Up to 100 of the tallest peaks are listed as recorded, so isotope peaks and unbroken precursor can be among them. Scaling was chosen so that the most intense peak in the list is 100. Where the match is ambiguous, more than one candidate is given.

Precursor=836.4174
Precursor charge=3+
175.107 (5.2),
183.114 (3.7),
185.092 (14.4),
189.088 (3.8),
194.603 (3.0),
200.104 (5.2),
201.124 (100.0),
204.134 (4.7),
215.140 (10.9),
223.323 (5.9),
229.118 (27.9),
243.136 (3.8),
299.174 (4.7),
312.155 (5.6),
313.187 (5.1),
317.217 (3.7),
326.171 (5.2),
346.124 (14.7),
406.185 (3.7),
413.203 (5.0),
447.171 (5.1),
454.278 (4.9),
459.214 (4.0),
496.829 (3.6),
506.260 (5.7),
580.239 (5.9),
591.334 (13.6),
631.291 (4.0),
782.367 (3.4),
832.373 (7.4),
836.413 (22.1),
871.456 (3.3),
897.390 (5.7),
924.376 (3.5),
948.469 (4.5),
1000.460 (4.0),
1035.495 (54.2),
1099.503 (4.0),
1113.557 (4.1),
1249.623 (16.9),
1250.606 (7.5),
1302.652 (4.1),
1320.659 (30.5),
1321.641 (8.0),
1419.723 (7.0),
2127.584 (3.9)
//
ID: DITTSEEIAQVATISANGDHHIGK
Conf.: 0.90
Monoisotopic mass: 2506.2300 Da
Share of listed intensity explained: 73%
Bond coverage: 10 of 23
Observed mass: 2506.230 Da
Fragment annotation: 204.13 y2 +GK, 317.22 y3 +I, 454.28 y4 +H, 591.33 y5 +H, 948.47 y9, 1035.50 y10 +S, 1249.62 y12 +TI, 1320.66 y13 +A, 1419.72 y14 +V, 229.12 b2 +DI, 1302.65 y13-18, 312.16 b3-18, 413.20 b4-18, 201.12 a2, 836.41 p^3, 189.09 int TS, 200.10 int AQ, 215.14 int IT, 313.19 int IAQ, 346.12 int SEE, 447.17 int TSEE

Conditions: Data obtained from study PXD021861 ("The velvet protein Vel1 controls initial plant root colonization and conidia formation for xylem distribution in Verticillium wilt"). The sample under study is from Verticillium dahliae JR2. Sample conditions: strain: JR2; material: mycelium; medium: potato dextrose medium; time: 72 h growth; extract: GFP-Trap affinity pull-down. The digest was prepared with trypsin. Instrument used: Q Exactive HF. Where isotope peaks gave a fragment's charge, it was converted to its singly charged m/z.